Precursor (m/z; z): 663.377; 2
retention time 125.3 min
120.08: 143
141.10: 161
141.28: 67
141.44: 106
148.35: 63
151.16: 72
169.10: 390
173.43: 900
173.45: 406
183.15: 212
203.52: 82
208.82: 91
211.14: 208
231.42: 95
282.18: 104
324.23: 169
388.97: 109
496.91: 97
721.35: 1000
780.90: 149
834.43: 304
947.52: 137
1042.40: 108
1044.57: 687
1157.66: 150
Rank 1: APLPLLPNFESK (prob. 90%)
Monoisotopic mass: 1324.7391 Da
Explained intensity: 61%
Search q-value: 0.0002
Protein: Lebercilin (Lca5, Q80ST9)
Precursor neutral mass: 1324.739 Da
Residues the ladder does not order: A1-P2, P7-K12
Identified fragments:
y6	721.35
y9	1044.57
b2	169.10
y7	834.43
PL-CO internal	183.15
PL internal	211.14
LPL internal	324.23
a2	141.10
y10	1157.66
immonium F	120.08
y8	947.52
b3	282.18

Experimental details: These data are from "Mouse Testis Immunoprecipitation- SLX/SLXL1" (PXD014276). The origin of the sample is Mus musculus. Recorded for this sample: material: testis lysate; treatment: SLX/SLXL1 antibody immunoprecipitation. Enzyme: trypsin. Method used for fragmentation: HCD.